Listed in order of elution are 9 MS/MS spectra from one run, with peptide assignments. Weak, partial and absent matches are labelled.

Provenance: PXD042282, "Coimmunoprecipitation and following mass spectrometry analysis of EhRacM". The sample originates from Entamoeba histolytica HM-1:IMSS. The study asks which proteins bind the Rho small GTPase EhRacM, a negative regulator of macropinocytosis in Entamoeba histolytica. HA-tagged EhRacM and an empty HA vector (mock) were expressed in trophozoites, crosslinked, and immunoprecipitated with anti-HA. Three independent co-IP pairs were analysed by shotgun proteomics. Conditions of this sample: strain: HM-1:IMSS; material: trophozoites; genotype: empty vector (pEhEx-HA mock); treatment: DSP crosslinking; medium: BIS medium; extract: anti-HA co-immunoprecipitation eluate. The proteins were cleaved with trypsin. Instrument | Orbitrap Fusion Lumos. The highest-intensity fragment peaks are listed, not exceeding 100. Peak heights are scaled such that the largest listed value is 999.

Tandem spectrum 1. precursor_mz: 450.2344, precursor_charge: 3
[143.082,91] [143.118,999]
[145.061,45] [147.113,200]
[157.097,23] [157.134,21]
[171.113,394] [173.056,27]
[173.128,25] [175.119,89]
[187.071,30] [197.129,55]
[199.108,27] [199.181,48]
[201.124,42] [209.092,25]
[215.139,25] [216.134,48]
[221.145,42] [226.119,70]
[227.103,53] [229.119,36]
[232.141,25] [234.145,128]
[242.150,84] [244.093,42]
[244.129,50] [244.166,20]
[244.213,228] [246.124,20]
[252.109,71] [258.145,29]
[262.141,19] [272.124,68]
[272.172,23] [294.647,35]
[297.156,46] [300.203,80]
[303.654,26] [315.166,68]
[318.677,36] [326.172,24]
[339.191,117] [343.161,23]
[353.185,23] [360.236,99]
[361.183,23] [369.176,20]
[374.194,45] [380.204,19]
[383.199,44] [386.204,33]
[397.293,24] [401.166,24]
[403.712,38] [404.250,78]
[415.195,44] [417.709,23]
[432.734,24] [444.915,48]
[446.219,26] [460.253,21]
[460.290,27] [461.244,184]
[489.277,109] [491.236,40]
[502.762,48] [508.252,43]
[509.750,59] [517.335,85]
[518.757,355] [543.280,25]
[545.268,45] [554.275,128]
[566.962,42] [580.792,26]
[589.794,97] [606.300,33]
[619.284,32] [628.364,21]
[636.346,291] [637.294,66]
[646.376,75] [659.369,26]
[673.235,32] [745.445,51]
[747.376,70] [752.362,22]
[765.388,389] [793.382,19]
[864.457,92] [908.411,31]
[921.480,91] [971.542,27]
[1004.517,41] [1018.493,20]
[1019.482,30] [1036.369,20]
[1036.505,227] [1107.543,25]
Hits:
1) AVAAN[Deamidated]GVEFEGRK (high, 99%)
Fragment annotation: {"147.11": "y1+ +K", "360.24": "y3+ +GR", "489.28": "y4+ +E", "636.35": "y5+ +F", "318.68": "y5++", "765.39": "y6+ +E", "383.20": "y6++", "864.46": "y7+ +V", "432.73": "y7++", "921.48": "y8+ +G", "461.24": "y8++", "1036.51": "y9+ +N[Deamidated]", "518.76": "y9++", "1107.54": "y10+ +A", "554.28": "y10++", "589.79": "y11++ +A", "171.11": "b2+ +AV", "242.15": "b3+ +A", "747.38": "y6-H2O+", "374.19": "y6-H2O++", "1018.49": "y9-H2O+", "1019.48": "y9-NH3+", "509.75": "y9-H2O++", "545.27": "y10-H2O++", "580.79": "y11-H2O++", "143.12": "a2+", "143.08": "int(AA)", "145.06": "int(N[Deamidated]G-CO)", "157.10": "int(GV)", "173.06": "int(N[Deamidated]G)", "187.07": "int(AN[Deamidated])", "201.12": "int(VE-CO)", "229.12": "int(VE)", "244.09": "int(AN[Deamidated]G)", "272.12": "int(N[Deamidated]GV)", "343.16": "int(AN[Deamidated]GV)", "401.17": "int(N[Deamidated]GVE)"}

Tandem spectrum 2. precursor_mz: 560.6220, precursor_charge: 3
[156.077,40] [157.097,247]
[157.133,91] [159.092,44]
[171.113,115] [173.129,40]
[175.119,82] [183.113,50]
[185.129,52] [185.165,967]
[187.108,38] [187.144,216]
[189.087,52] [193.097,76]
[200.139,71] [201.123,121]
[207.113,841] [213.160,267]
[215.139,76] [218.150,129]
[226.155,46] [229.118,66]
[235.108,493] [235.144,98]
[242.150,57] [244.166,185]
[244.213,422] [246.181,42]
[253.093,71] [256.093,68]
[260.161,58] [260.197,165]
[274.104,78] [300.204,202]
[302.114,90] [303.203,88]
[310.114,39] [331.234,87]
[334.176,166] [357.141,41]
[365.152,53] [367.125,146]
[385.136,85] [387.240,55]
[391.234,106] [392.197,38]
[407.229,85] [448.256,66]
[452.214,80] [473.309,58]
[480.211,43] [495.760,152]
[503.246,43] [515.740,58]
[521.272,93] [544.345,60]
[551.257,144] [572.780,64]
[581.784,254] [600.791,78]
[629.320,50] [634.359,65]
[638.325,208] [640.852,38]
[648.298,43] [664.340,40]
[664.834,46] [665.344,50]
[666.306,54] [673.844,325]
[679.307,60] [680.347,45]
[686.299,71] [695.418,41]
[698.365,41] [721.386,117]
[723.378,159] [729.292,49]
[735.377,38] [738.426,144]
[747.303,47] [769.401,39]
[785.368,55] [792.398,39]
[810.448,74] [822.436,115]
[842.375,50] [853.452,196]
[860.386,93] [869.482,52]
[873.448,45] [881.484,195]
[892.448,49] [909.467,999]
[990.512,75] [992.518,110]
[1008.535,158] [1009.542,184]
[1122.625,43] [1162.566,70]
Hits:
1) AYVAIGDHN[Deamidated]GHAGLGVK (high, 99%)
Fragment annotation: {"246.18": "y2+ +VK", "303.20": "y3+ +G", "473.31": "y5+ +GL", "544.35": "y6+ +A", "738.43": "y8+ +GH", "853.45": "y9+ +N[Deamidated]", "990.51": "y10+ +H", "495.76": "y10++", "1162.57": "y12+ +GD", "581.78": "y12++", "638.33": "y13++ +I", "673.84": "y14++ +A", "723.38": "y15++ +V", "235.11": "b2+ +AY", "334.18": "b3+ +V", "572.78": "y12-H2O++", "629.32": "y13-H2O++", "664.83": "y14-H2O++", "207.11": "a2+", "242.15": "int(AIG)", "310.11": "int(GDH)"}

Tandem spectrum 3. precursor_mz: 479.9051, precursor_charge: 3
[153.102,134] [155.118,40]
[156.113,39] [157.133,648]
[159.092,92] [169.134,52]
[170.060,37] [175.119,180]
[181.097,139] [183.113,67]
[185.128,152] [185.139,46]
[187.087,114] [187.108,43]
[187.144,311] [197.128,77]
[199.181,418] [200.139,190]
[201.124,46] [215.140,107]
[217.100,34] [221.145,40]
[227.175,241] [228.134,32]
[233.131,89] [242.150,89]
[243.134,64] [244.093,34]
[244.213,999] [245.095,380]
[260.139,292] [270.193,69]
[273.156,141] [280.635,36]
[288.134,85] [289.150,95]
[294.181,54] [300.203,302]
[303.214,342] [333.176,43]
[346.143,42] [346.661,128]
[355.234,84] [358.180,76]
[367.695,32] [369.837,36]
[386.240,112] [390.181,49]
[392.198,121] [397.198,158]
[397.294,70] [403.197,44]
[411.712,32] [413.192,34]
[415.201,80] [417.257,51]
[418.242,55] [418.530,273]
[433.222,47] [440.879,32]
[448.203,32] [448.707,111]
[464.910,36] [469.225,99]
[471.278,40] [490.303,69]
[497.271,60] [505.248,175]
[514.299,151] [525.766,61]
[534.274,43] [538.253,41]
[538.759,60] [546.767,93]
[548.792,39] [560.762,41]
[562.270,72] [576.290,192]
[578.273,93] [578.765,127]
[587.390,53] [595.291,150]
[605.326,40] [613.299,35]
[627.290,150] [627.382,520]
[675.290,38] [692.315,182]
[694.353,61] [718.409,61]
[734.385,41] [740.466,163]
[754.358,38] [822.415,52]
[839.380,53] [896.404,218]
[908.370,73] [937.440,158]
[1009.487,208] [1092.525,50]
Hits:
1) ALPM[Oxidation]LGFNC[Carbamidomethyl]N[Deamidated]KR (fairly high, 95%)
Fragment annotation: {"175.12": "y1+ +R", "303.21": "y2+ +K", "418.24": "y3+ +N[Deamidated]", "578.27": "y4+ +C[Carbamidomethyl]", "692.32": "y5+ +N", "346.66": "y5++", "839.38": "y6+ +F", "896.40": "y7+ +G", "448.71": "y7++", "1009.49": "y8+ +L", "505.25": "y8++", "578.77": "y9++ +M[Oxidation]", "627.29": "y10++ +P", "418.53": "y10+++", "185.13": "b2+ +AL", "675.29": "y5-NH3+", "1092.53": "y9-CH4SO+", "546.77": "y9-CH4SO++", "595.29": "y10-CH4SO++", "157.13": "a2+", "358.18": "int(LPM[Oxidation])", "415.20": "int(PM[Oxidation]LG)", "562.27": "int(PM[Oxidation]LGF)"}

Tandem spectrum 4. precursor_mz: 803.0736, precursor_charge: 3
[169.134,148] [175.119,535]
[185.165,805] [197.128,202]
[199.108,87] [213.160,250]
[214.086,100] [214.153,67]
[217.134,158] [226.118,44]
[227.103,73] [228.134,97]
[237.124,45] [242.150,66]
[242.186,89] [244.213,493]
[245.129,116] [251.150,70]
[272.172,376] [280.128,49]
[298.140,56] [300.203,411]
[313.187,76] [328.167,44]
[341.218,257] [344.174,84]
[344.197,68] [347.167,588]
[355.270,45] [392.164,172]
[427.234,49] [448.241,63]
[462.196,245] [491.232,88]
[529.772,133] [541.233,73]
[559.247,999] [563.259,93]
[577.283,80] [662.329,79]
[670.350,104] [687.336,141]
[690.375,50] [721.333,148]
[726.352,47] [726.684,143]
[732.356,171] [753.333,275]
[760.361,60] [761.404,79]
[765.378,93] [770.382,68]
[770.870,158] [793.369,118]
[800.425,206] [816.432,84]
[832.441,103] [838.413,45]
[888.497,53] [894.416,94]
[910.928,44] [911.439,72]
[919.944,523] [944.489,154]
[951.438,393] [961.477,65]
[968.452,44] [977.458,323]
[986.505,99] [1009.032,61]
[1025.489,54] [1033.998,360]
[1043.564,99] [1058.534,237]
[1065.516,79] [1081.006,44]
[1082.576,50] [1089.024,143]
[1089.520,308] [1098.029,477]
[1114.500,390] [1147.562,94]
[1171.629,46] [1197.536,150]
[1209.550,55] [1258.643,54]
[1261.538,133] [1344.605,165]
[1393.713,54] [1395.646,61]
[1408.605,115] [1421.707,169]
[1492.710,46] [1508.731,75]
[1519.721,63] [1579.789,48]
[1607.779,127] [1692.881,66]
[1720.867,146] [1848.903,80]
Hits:
1) LVQIDYRPGESYWLKPN[Deamidated]GDR (high, 99%)
Fragment annotation: {"175.12": "y1+ +R", "347.17": "y3+ +GD", "462.20": "y4+ +N[Deamidated]", "559.25": "y5+ +P", "280.13": "y5++", "687.34": "y6+ +K", "344.17": "y6++", "800.43": "y7+ +L", "986.51": "y8+ +W", "1519.72": "y13+", "760.36": "y13++", "838.41": "y14++ +R", "919.94": "y15++ +Y", "977.46": "y16++ +D", "1034.00": "y17++ +I", "1098.03": "y18++ +Q", "732.36": "y18+++", "1147.56": "y19++ +V", "765.38": "y19+++", "213.16": "b2+ +LV", "341.22": "b3+ +Q", "888.50": "b7+", "1258.64": "b11+", "1421.71": "b12+ +Y", "1607.78": "b13+ +W", "1720.87": "b14+ +L", "541.23": "y5-H2O+", "911.44": "y15-NH3++", "968.45": "y16-H2O++", "1025.49": "y17-NH3++", "1089.02": "y18-H2O++", "1089.52": "y18-NH3++", "185.17": "a2+", "1393.71": "a12+", "1579.79": "a13+", "1692.88": "a14+", "214.15": "int(QI-CO)", "228.13": "int(VQ)", "242.15": "int(QI)", "242.19": "int(LK)"}

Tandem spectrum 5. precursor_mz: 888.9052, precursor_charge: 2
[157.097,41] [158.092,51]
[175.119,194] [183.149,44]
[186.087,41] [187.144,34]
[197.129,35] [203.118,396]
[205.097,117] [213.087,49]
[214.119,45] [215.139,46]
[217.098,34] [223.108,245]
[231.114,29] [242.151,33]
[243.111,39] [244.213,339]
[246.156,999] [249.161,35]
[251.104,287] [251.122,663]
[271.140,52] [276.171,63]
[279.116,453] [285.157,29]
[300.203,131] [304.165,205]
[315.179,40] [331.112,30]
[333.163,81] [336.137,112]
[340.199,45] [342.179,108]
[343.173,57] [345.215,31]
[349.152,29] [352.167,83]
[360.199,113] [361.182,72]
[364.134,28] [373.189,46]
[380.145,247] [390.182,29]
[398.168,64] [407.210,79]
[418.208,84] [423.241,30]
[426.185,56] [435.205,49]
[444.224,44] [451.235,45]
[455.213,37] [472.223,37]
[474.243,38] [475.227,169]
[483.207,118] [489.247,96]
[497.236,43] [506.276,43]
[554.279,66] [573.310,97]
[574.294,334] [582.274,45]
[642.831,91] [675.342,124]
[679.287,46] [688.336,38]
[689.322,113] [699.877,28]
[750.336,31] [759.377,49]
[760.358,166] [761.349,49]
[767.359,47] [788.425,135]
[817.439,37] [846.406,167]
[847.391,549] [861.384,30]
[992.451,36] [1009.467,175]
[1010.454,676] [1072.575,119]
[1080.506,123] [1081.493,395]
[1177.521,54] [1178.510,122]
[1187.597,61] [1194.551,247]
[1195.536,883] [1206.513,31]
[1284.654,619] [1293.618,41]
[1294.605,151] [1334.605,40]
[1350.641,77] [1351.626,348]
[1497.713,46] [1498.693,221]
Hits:
1) FMFGVNAYSADVNN[Deamidated]AR (low, 60%)
2) FMFGVNAYSADVN[Deamidated]NAR (low, 40%)
Same sequence; the site is what is uncertain.
Fragment annotation, taking the likeliest candidate: {"175.12": "y1+ +R", "246.16": "y2+ +A", "361.18": "y3+ +N[Deamidated]", "475.23": "y4+ +N", "574.29": "y5+ +V", "689.32": "y6+ +D", "760.36": "y7+ +A", "847.39": "y8+ +S", "1010.45": "y9+ +Y", "1081.49": "y10+ +A", "1195.54": "y11+ +N", "1294.61": "y12+ +V", "1351.63": "y13+ +G", "1498.69": "y14+ +F", "279.12": "b2+ +FM", "426.19": "b3+ +F", "483.21": "b4+ +G", "582.27": "b5+ +V", "767.36": "b7+ +NA", "158.09": "y1-NH3+", "343.17": "y3-H2O+", "992.45": "y9-H2O+", "1177.52": "y11-H2O+", "1178.51": "y11-NH3+", "1334.61": "y13-NH3+", "679.29": "b6-NH3+", "750.34": "b7-NH3+", "251.12": "a2+", "455.21": "a4+", "554.28": "a5+", "157.10": "int(GV)", "186.09": "int(NA)", "205.10": "int(FG)", "214.12": "int(VN)", "223.11": "int(YS-CO)", "251.10": "int(YS)", "271.14": "int(GVN)", "285.16": "int(VNA)", "304.17": "int(FGV)", "336.14": "int(MFG)", "342.18": "int(GVNA)", "349.15": "int(NAY)", "418.21": "int(FGVN)", "435.21": "int(MFGV)"}

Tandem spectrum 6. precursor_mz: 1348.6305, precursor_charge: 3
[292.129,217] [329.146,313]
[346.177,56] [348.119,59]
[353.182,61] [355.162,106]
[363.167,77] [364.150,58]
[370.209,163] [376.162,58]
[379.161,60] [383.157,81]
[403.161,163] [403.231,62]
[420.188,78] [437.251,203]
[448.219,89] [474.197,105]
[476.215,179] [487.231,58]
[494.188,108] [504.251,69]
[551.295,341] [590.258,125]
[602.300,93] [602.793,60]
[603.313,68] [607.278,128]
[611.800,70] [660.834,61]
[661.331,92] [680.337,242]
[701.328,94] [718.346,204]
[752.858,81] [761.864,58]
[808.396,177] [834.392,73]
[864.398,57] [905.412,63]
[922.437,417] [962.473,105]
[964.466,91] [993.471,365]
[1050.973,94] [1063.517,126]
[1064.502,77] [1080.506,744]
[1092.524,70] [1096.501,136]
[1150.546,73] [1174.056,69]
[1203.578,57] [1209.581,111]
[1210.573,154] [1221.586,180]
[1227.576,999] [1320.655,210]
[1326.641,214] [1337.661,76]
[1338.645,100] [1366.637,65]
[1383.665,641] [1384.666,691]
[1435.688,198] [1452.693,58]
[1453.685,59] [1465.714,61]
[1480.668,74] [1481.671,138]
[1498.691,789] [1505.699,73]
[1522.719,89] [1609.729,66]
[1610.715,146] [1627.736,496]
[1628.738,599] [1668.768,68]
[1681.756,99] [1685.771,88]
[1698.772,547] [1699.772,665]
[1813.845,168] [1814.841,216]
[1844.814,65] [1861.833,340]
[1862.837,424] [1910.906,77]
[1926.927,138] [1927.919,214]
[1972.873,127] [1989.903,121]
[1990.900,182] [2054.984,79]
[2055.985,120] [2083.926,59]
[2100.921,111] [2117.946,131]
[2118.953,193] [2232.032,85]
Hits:
1) DVNFNKPFTSAVDSYQIQQYAEN[Deamidated]GVFSANQENYVR (high, 99%)
Fragment annotation: {"437.25": "y3+ +YVR", "551.30": "y4+ +N", "680.34": "y5+ +E", "808.40": "y6+ +Q", "922.44": "y7+ +N", "993.47": "y8+ +A", "1080.51": "y9+ +S", "1227.58": "y10+ +F", "1326.64": "y11+ +V", "1383.67": "y12+ +G", "1498.69": "y13+ +N[Deamidated]", "1627.74": "y14+ +E", "1698.77": "y15+ +A", "1861.83": "y16+ +Y", "1989.90": "y17+ +Q", "2117.95": "y18+ +Q", "329.15": "b3+ +DVN", "476.22": "b4+ +F", "590.26": "b5+ +N", "718.35": "b6+ +K", "962.47": "b8+ +PF", "1063.52": "b9+ +T", "1150.55": "b10+ +S", "1221.59": "b11+ +A", "1320.66": "b12+ +V", "660.83": "b12++", "1435.69": "b13+ +D", "1522.72": "b14+ +S", "761.86": "b14++", "1685.77": "b15+ +Y", "1813.85": "b16+ +Q", "1926.93": "b17+ +I", "2054.98": "b18+ +Q", "905.41": "y7-NH3+", "1366.64": "y12-NH3+", "1480.67": "y13-H2O+", "1481.67": "y13-NH3+", "1609.73": "y14-H2O+", "1610.72": "y14-NH3+", "1681.76": "y15-NH3+", "1844.81": "y16-NH3+", "1972.87": "y17-NH3+", "2100.92": "y18-NH3+", "1050.97": "y18-NH3++", "701.33": "b6-NH3+", "1203.58": "b11-H2O+", "1505.70": "b14-NH3+", "752.86": "b14-H2O++", "1668.77": "b15-NH3+", "834.39": "b15-H2O++", "448.22": "a4+", "292.13": "int(YQ)", "346.18": "int(PFT)", "363.17": "int(QYA)", "364.15": "int(YAE)", "370.21": "int(QIQ)", "376.16": "int(NFN)", "379.16": "int(SYQ)", "420.19": "int(QQY)", "494.19": "int(DSYQ)", "603.31": "int(PFTSAV)", "661.33": "b12++ M+1", "1384.67": "y12+ M+1", "1628.74": "y14+ M+1", "1699.77": "y15+ M+1", "1814.84": "b16+ M+1", "1862.84": "y16+ M+1", "1927.92": "b17+ M+1", "1990.90": "y17+ M+1", "2055.99": "b18+ M+1", "2118.95": "y18+ M+1"}

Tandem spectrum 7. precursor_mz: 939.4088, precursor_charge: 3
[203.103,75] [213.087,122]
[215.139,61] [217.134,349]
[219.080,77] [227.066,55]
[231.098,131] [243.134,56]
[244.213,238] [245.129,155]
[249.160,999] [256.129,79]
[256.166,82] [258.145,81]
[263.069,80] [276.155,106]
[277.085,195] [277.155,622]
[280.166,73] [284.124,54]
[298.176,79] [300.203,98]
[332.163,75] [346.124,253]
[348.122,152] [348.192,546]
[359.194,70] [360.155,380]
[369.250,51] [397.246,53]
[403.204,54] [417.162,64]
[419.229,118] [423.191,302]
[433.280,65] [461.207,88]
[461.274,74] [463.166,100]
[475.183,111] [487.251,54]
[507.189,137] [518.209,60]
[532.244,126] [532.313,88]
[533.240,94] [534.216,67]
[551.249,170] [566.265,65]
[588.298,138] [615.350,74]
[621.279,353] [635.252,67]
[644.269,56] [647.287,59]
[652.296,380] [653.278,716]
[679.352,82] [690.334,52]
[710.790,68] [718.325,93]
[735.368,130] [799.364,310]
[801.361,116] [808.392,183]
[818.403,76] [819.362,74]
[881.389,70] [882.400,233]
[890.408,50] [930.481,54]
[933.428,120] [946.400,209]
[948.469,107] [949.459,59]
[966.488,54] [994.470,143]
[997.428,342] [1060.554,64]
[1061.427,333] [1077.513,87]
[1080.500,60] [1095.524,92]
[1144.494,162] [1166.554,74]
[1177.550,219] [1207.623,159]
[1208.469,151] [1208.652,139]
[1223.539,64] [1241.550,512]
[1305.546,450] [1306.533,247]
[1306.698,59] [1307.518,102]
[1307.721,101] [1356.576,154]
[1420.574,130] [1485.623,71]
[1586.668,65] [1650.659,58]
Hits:
1) YIALAM[Oxidation]EWTATEDPFDMFTQM[Dioxidation]EK (low, 60%)
2) YIALAM[Oxidation]EWTATEDPFDM[Dioxidation]FTQMEK (very low, 30%)
Same sequence; the site is what is uncertain.
Fragment annotation, taking the likeliest candidate: {"276.16": "y2+ +EK", "284.12": "y4++ +QM[Dioxidation]", "946.40": "y7+ +MFT", "1061.43": "y8+ +D", "1305.55": "y10+ +PF", "653.28": "y10++", "1420.57": "y11+ +D", "710.79": "y11++", "1650.66": "y13+ +TE", "277.16": "b2+ +YI", "348.19": "b3+ +A", "461.27": "b4+ +L", "532.31": "b5+ +A", "679.35": "b6+ +M[Oxidation]", "808.39": "b7+ +E", "994.47": "b8+ +W", "1095.52": "b9+ +T", "1166.55": "b10+ +A", "258.15": "y2-H2O+", "644.27": "y10-H2O++", "615.35": "b6-CH4SO+", "1077.51": "b9-H2O+", "249.16": "a2+", "433.28": "a4+", "256.17": "int(ALA)", "332.16": "int(LAM[Oxidation])", "346.12": "int(TED)", "348.12": "int(AM[Oxidation]E)", "360.16": "int(DPF)", "369.25": "int(IALA)", "403.20": "int(ALAM[Oxidation])", "417.16": "int(ATED)", "461.21": "int(LAM[Oxidation]E)", "463.17": "int(M[Oxidation]EW)", "475.18": "int(DPFD)"}

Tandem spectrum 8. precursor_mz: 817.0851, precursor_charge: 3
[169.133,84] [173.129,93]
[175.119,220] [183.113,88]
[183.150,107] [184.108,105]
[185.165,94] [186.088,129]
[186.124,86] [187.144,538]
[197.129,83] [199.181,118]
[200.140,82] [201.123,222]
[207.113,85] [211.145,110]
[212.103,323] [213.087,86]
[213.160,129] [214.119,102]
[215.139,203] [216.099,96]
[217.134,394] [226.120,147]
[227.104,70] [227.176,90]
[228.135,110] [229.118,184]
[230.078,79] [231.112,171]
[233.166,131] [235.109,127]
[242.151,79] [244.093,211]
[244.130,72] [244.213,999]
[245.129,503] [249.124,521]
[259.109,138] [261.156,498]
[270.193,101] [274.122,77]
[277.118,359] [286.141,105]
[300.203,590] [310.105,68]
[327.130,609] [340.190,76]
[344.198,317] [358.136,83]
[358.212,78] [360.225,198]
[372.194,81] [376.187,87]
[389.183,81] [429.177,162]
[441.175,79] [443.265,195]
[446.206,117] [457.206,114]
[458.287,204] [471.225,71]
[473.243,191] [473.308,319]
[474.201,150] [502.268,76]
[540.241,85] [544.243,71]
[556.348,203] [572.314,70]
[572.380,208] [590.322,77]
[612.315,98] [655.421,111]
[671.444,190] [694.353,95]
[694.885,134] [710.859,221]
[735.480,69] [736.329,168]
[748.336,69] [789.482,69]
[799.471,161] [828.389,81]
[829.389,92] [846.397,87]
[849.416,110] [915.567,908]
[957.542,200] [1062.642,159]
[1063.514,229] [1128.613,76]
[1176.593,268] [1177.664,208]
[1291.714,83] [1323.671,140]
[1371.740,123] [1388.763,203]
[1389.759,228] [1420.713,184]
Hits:
1) EFLN[Deamidated]GANVTNPNDFPFVVLVNK (fairly high, 85%)
2) EFLNGAN[Deamidated]VTNPNDFPFVVLVNK (very low, 10%)
Same sequence; the site is what is uncertain.
Fragment annotation, taking the likeliest candidate: {"261.16": "y2+ +NK", "360.23": "y3+ +V", "473.31": "y4+ +L", "572.38": "y5+ +V", "671.44": "y6+ +V", "915.57": "y8+ +PF", "458.29": "y8++", "1062.64": "y9+ +F", "1177.66": "y10+ +D", "1291.71": "y11+ +N", "1388.76": "y12+ +P", "694.89": "y12++", "277.12": "b2+ +EF", "846.40": "b8+", "244.13": "y2-NH3+", "1371.74": "y12-NH3+", "259.11": "b2-H2O+", "372.19": "b3-H2O+", "544.24": "b5-H2O+", "828.39": "b8-H2O+", "249.12": "a2+", "244.09": "int(N[Deamidated]GA)", "286.14": "int(LN[Deamidated]G)", "327.13": "int(PND)", "344.20": "int(PFV)", "358.14": "int(N[Deamidated]GAN)", "376.19": "int(FLN[Deamidated])", "441.18": "int(NPND)", "443.27": "int(PFVV)", "474.20": "int(PNDF)", "556.35": "int(PFVVL)", "655.42": "int(PFVVLV)", "1389.76": "y12+ M+1"}

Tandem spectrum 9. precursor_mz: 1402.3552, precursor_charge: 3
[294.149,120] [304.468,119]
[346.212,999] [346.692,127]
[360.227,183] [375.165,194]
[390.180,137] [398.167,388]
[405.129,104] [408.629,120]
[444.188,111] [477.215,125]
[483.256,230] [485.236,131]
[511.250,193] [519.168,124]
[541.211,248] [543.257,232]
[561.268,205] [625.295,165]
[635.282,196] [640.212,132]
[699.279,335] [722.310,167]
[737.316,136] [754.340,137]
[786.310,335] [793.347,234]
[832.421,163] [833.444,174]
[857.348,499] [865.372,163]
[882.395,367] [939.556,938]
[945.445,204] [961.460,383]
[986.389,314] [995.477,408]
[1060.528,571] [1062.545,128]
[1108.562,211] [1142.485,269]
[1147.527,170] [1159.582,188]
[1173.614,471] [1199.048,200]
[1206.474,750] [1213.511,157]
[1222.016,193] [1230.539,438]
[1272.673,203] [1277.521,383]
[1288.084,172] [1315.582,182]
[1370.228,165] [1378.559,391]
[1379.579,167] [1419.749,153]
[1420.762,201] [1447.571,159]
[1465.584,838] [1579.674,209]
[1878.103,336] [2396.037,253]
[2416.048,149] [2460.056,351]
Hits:
1) VVFIPNYSVSLAEVIIPANDINEQISTAGYEASGTSC[Carbamidomethyl]M[Oxidation]K isolated at M+1 (fairly high, 90%)
Fragment annotation: {"294.15": "y2+ +M[Oxidation]K", "541.21": "y4+ +SC[Carbamidomethyl]", "699.28": "y6+ +GT", "786.31": "y7+ +S", "857.35": "y8+ +A", "986.39": "y9+ +E", "1206.47": "y11+ +GY", "1277.52": "y12+ +A", "1378.56": "y13+ +T", "1465.58": "y14+ +S", "2460.06": "y23+", "1230.54": "y23++", "346.21": "b3+ +VVF", "833.44": "b7+", "1419.75": "b13+", "390.18": "y3-CH4SO+", "477.22": "y4-CH4SO+", "635.28": "y6-CH4SO+", "722.31": "y7-CH4SO+", "793.35": "y8-CH4SO+", "1213.51": "y12-CH4SO+", "1447.57": "y14-H2O+", "1222.02": "y23-NH3++", "360.23": "int(VFI)", "375.17": "int(PNY)", "398.17": "int(PAND)", "485.24": "int(INEQ)", "511.25": "int(PANDI)", "561.27": "int(PNYSV)", "625.30": "int(PANDIN)", "1420.76": "b13+ M+1"}